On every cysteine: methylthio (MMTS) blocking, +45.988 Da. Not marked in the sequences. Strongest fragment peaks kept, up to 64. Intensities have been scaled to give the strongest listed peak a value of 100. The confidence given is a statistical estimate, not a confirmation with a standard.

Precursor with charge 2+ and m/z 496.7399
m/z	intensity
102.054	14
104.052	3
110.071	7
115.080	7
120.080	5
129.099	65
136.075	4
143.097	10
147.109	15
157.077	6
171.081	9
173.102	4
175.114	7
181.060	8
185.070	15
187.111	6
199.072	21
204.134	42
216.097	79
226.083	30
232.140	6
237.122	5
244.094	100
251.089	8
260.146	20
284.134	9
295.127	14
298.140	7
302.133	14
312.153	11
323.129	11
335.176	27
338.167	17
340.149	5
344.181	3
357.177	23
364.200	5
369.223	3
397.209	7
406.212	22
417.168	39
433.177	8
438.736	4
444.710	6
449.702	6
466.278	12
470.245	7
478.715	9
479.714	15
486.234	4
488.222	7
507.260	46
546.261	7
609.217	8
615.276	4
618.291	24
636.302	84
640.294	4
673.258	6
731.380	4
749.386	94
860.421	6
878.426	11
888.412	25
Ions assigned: 102.054 imm E, 104.052 imm M, 204.134 y2, 216.097 a2, 226.083 b2-H2O, 244.094 b2, 302.133 ETA internal, 335.176 y3, 340.149 b3-NH3, 344.181 IET internal, 357.177 b3, 406.212 y4, 433.177 ETAM internal, 488.222 precursor-NH3^2, 507.260 y5, 618.291 y6-H2O, 636.302 y6, 640.294 b6-H2O, 731.380 y7-H2O, 749.386 y7, 860.421 y8-H2O, 878.426 y8
Likeliest peptide: NEIETAMKG (99%)
Modifications: none; Molecular formula: C40H69N11O16S; Calculated monoisotopic mass: 991.4644 Da; Precursor mass error: +0.8 ppm; Cleavages seen: 7 of 8; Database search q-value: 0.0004; From protein: DUF148 domain-containing protein (HPBE_LOCUS24191, A0A183GNC2); Residues: 138-146; Taxon: Heligmosomoides polygyrus; Residues whose order the peaks leave open: K8-G9

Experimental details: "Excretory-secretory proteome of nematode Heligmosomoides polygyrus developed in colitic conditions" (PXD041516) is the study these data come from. The sample analysed here came from Heligmosomoides polygyrus bakeri. Sample details: material: excretory-secretory products; time: L4 stage (6 days post infection). Proteolytic enzyme: trypsin. Spectrometer: LTQ Orbitrap Elite.